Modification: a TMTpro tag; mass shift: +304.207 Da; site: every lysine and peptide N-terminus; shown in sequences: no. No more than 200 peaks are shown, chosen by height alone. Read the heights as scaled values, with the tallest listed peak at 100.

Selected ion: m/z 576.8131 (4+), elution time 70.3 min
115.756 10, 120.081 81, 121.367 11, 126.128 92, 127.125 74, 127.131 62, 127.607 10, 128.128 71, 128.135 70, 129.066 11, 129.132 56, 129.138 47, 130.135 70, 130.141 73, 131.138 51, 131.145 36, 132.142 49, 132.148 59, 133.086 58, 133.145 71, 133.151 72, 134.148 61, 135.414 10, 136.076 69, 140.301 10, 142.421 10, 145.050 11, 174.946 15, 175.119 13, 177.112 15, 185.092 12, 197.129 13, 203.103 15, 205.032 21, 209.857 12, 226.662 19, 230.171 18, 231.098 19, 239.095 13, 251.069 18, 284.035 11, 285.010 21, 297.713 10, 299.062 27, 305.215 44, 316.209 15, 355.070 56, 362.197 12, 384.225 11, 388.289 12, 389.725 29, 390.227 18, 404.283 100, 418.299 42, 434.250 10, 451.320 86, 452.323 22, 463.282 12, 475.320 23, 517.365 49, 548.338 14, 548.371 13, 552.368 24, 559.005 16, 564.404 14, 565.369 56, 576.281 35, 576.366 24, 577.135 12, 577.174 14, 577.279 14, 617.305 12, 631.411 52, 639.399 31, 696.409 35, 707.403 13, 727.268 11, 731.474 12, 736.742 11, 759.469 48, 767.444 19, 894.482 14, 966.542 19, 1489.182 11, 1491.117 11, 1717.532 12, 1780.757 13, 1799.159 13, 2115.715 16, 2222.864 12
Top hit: VINQILTEMDGM(+15.99)STK [toss-up, 60%]; alternatively VINQILTEM(+15.99)DGMSTK [long shot, 35%]
The doubt is over which residue is modified.
Species: Homo sapiens
Precursor neutral mass: 2303.223 Da
Assigned peaks, assuming the first: 126.128 reporter ion; 127.125 reporter ion; 127.131 reporter ion; 128.128 reporter ion; 128.135 reporter ion; 129.132 reporter ion; 129.138 reporter ion; 130.135 reporter ion; 130.141 reporter ion; 131.138 reporter ion; 131.145 reporter ion; 132.142 reporter ion; 132.148 reporter ion; 133.145 reporter ion; 133.151 reporter ion; 134.148 reporter ion; 305.215 intact tag; 404.283 b1; 451.320 y1; 452.323 y1 isotope; 517.365 b2; 552.368 y2; 631.411 b3; 639.399 y3; 731.474 a4; 759.469 b4; 894.482 y6-CH4SO

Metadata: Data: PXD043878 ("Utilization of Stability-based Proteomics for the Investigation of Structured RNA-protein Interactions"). Sample: Homo sapiens. Sample details: strain: LNCaP; material: nuclear lysate. The digest was prepared with trypsin. Fragmentation: HCD; instrument: Orbitrap Exploris 480.